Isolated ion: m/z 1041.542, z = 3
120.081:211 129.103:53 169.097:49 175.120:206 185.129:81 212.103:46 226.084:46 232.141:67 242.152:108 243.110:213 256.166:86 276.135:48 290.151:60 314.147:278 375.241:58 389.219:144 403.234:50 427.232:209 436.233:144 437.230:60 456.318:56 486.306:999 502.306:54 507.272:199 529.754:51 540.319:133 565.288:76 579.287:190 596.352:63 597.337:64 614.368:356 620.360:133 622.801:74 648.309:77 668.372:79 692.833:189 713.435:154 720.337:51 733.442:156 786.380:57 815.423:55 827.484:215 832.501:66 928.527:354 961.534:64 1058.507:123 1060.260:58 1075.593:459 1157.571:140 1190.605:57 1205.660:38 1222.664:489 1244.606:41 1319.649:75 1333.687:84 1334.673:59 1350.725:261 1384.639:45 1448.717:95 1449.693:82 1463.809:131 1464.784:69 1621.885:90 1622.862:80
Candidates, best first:
  NQALLQM[Oxidation]QDVSSAVSALQFFTNVQPTIR	0.99
Calculated mass: 3121.5866 Da; Matched intensity: 67%
Peak identities:
120.081  Imm-F
175.120  y1
185.129  AL internal
226.084  b2-NH3
242.152  LQ internal
243.110  b2
276.135  QF internal
314.147  b3
389.219  LQF internal
427.232  b4
486.306  y4
540.319  b5
596.352  y5-H2O
597.337  y5-NH3
614.368  y5
668.372  b6
713.435  y6
815.423  b7
827.484  y7
928.527  y8
1058.507  b9
1075.593  y9
1157.571  b10
1222.664  y10
1244.606  b11
1333.687  y11-NH3
1350.725  y11
1463.809  y12
1621.885  y14

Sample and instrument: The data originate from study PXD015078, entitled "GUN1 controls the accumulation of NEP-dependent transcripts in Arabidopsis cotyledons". Biological source: Arabidopsis thaliana. The sample: strain: Col-0; genotype: wild type; material: seedlings (cotyledons); treatment: lincomycin; time: 6 days after sowing; extract: soluble protein fraction. Enzymatic digestion was performed using trypsin. Which instrument? Q Exactive.